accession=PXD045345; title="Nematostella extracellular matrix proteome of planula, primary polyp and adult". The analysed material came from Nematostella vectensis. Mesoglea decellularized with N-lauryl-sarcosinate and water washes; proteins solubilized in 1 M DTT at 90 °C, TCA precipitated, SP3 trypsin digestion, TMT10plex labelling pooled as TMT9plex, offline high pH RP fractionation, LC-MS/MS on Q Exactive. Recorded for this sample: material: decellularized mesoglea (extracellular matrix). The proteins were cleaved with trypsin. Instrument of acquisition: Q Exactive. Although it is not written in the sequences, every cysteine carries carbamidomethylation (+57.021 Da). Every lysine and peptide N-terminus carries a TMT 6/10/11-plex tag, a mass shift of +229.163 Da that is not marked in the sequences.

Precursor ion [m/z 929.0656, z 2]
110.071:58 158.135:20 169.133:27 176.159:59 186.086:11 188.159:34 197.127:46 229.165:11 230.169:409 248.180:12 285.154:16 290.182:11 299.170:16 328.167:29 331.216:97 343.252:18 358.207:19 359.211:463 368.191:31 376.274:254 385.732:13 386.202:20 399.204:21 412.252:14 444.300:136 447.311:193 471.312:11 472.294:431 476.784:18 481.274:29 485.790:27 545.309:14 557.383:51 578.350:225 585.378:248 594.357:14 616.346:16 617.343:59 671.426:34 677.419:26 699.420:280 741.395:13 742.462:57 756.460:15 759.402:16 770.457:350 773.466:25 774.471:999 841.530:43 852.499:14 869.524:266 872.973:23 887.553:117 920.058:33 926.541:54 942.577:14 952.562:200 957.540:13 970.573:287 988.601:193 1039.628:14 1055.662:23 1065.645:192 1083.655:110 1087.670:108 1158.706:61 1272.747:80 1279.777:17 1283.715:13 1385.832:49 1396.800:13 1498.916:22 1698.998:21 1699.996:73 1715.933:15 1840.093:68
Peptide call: EIINAVTIPVMAK [near certain]
Calculated mass: 1856.1211 Da
Backbone bonds with an ion: 12 of 12
Source protein: pyridoxal 5'-phosphate synthase (glutamine hydrolyzing) (NEMVEDRAFT_v1g194582, A7SXL5)
Residues: 104-116
Protein's organism: Nematostella vectensis
Residues whose order the peaks leave open: none
Marked peaks:
169.133 int(PV-CO)
186.086 int(NA)
197.127 int(PV)
230.169 cleaved tag
285.154 int(NAV)
299.170 int(INA)
328.167 int(PVM)
331.216 a1
359.211 b1
376.274 y1
386.202 int(NAVT)
399.204 int(PVMA)
412.252 int(IINA)
444.300 a2
447.311 y2
472.294 b2
557.383 a3
578.350 y3
585.378 b3
671.426 a4
677.419 y4
699.420 b4
742.462 a5
770.457 b5
774.471 y5
841.530 a6
852.499 b6-NH3
869.524 b6
887.553 y6
920.058 p-H2O++
942.577 a7
952.562 b7-H2O
970.573 b7
988.601 y7
1055.662 a8
1065.645 b8-H2O
1083.655 b8
1087.670 y8
1158.706 y9
1272.747 y10
1279.777 b10
1385.832 y11
1498.916 y12